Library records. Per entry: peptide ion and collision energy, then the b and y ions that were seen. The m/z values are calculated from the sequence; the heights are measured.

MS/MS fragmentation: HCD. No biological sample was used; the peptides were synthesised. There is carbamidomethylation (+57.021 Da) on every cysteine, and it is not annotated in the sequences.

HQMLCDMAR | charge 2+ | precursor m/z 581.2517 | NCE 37
{175.1190, 488} (y(1)+); {246.1561, 69} (y(2)+); {266.1248, 414} (b(2)+)
{377.1966, 717} (y(3)+); {397.1653, 68} (b(3)+); {492.2235, 167} (y(4)+)
{510.2493, 25} (b(4)+); {652.2542, 284} (y(5)+); {765.3382, 394} (y(6)+)
{785.3069, 69} (b(6)+); {896.3787, 999} (y(7)+); {1024.4373, 581} (y(8)+)

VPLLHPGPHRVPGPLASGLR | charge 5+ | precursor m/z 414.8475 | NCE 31
{173.1159, 6} (y(3)++); {175.1190, 212} (y(1)+); {197.1284, 75} (b(2)+)
{216.6319, 79} (y(4)++); {252.1505, 27} (y(5)++); {288.2030, 102} (y(2)+)
{308.6925, 23} (y(6)++); {310.2125, 9} (b(3)+); {345.2245, 506} (y(3)+)
{357.2189, 21} (y(7)++); {357.7185, 12} (b(7)++); {368.8857, 45} (b(10)+++)
{385.7296, 37} (y(8)++); {401.9085, 13} (b(11)+++); {420.5826, 806} (y(12)+++)
{423.2966, 17} (b(4)+); {432.2565, 999} (y(4)+); {434.2560, 51} (y(9)++)
{452.9335, 101} (y(13)+++); {453.2666, 488} (b(13)+++); {485.6175, 18} (b(14)+++)
{503.2936, 710} (y(5)+); {504.2916, 283} (y(15)+++); {523.3122, 16} (b(15)+++)
{549.9778, 21} (y(16)+++); {552.8249, 84} (b(10)++); {560.3555, 62} (b(5)+)
{561.8408, 12} (y(11)++); {602.3591, 37} (b(11)++); {616.3777, 148} (y(6)+)
{625.3672, 25} (y(18)+++); {630.3702, 717} (y(12)++); {678.8966, 78} (y(13)++)
{679.3962, 403} (b(13)++); {707.4073, 41} (y(14)++); {713.4304, 8} (y(7)+)
{714.4297, 10} (b(7)+); {755.9337, 165} (y(15)++); {770.4519, 64} (y(8)+)
{784.4646, 19} (b(15)++); {867.5047, 15} (y(9)+)

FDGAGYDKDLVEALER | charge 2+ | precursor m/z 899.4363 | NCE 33
{175.1190, 394} (y(1)+); {263.1026, 199} (b(2)+); {304.1616, 83} (y(2)+)
{320.1241, 402} (b(3)+); {391.1612, 72} (b(4)+); {417.2456, 93} (y(3)+)
{448.1827, 41} (b(5)+); {488.2827, 295} (y(4)+); {536.8035, 68} (y(9)++)
{594.3170, 41} (y(10)++); {611.2460, 44} (b(6)+); {617.3253, 348} (y(5)+)
{675.8486, 71} (y(11)++); {704.3594, 298} (y(12)++); {716.3937, 308} (y(6)+)
{726.2729, 66} (b(7)+); {739.8779, 151} (y(13)++); {768.3887, 999} (y(14)++)
{825.9021, 273} (y(15)++); {829.4778, 453} (y(7)+); {854.3679, 46} (b(8)+)
{944.5048, 556} (y(8)+); {969.3948, 88} (b(9)+); {1072.5997, 427} (y(9)+)
{1082.4789, 51} (b(10)+); {1181.5474, 38} (b(11)+); {1187.6266, 561} (y(10)+)
{1310.5900, 26} (b(12)+); {1350.6899, 157} (y(11)+); {1407.7114, 299} (y(12)+)
{1535.7700, 51} (y(14)+)

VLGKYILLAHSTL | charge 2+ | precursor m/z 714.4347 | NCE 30
{132.1019, 51} (y(1)+); {213.1598, 616} (b(2)+); {233.1496, 109} (y(2)+)
{270.1812, 147} (b(3)+); {320.1816, 71} (y(3)+); {321.1845, 23} (y(6)++)
{398.2762, 273} (b(4)+); {434.2686, 68} (y(8)++); {457.2405, 999} (y(4)+)
{528.2776, 643} (y(5)+); {554.8475, 407} (b(10)++); {561.3395, 617} (b(5)+)
{579.8477, 107} (y(10)++); {598.3635, 424} (b(11)++); {608.3585, 368} (y(11)++)
{641.3617, 426} (y(6)+); {648.8873, 114} (b(12)++); {664.9005, 269} (y(12)++)
{674.4236, 376} (b(6)+); {754.4457, 598} (y(7)+); {787.5076, 267} (b(7)+)
{867.5298, 464} (y(8)+); {900.5917, 206} (b(8)+); {971.6288, 695} (b(9)+)
{1030.5931, 771} (y(9)+); {1108.6877, 133} (b(10)+); {1158.6881, 45} (y(10)+)
{1215.7096, 400} (y(11)+)